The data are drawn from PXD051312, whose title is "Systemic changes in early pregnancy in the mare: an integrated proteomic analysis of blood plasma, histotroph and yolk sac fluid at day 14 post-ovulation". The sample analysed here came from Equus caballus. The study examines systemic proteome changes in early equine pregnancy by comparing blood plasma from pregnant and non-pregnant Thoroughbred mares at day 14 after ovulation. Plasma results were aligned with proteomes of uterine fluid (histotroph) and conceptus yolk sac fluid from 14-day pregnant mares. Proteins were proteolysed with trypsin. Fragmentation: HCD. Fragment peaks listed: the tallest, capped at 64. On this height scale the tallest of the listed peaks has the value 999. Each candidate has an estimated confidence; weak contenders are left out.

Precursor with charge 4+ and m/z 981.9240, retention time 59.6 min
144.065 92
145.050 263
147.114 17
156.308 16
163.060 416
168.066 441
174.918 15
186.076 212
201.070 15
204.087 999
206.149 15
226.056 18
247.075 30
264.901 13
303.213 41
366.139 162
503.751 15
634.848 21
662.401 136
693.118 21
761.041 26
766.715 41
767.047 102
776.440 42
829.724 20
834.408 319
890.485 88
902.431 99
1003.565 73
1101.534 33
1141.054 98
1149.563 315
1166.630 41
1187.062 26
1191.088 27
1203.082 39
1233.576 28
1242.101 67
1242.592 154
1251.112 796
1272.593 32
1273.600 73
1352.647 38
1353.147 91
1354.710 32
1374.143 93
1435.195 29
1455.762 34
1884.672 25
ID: MDPPC[+57.0215]TN[+1378.4757]TTATSTYLNNPYVRK with an M+2 precursor (probable)
Mods: carbamidomethylation on C5 and an N-glycan of composition HexNAc2Hex6 on N7
Chemical formula: C160H256N32O77S2
Calculated monoisotopic mass: 3921.6541 Da
Matched intensity: 53%
Bond coverage: 10 of 21
Neutral mass: 3923.667 Da (M+2 peak)
Stretches of unproven order: M1-D2, P3-A10, S12-T13, P18-V20
Fragment matches: 204.087: ox HexNAc, 168.066: ox HexNAc-2H2O, 1149.563: y20 2+, 186.076: ox HexNAc-H2O, 366.139: ox HexHexNAc, 662.401: y5, 767.047: y20 3+ iso1, 1141.054: y20-NH3 2+, 1374.143: Y1 2+, 144.065: ox HexNAc fragment, 890.485: y7, 1003.565: y8, 776.440: y6, 766.715: y20 3+, 303.213: y2, 1166.630: y9, 1455.762: y12, 1354.710: y11, 1272.593: Y0 2+, 247.075: b2, 147.114: y1